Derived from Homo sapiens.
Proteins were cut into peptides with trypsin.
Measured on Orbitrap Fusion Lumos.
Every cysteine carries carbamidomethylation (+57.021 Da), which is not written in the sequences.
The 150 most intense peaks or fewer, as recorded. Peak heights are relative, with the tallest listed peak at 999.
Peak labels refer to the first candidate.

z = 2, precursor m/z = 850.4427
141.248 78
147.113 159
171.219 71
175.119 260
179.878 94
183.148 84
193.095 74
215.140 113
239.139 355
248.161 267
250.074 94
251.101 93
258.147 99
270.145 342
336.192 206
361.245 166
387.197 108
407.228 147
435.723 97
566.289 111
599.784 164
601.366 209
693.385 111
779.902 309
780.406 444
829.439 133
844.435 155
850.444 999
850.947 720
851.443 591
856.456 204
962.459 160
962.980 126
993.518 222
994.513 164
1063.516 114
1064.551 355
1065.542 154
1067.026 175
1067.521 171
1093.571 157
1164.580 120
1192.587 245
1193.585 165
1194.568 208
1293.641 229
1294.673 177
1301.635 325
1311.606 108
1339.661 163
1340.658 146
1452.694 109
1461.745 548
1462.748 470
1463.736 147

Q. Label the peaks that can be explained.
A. {"147.113": "y1", "215.140": "internal-LT", "239.139": "b2", "248.161": "y2", "270.145": "internal-PAT", "336.192": "b3", "361.245": "y3", "407.228": "b4", "566.289": "internal-PPATQA", "693.385": "y7", "779.902": "y15++", "780.406": "y15++ M+1", "844.435": "b8", "850.444": "precursor++", "850.947": "precursor++ M+1", "851.443": "precursor++ M+2", "856.456": "y8", "993.518": "y9", "994.513": "y9 M+1", "1064.551": "y10", "1164.580": "a12", "1192.587": "b12", "1193.585": "b12 M+1", "1293.641": "y12", "1339.661": "b13", "1340.658": "b13 M+1", "1461.745": "y14", "1462.748": "y14 M+1"}

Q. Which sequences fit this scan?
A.
#1 (+27.99)-LPPATQAHYGGAFLTK - 0.85

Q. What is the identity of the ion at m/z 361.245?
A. At m/z 361.245 the ion is y3, which denotes the last 3 residues (LTK), charge 1+.

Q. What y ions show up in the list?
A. y1, y2, y3, y7, y8, y9, y10, y12, y14 and y15.

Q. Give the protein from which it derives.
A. Retinol dehydrogenase 5 (RDH5, Q92781), residues 229 to 244.

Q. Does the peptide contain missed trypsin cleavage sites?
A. No missed sites.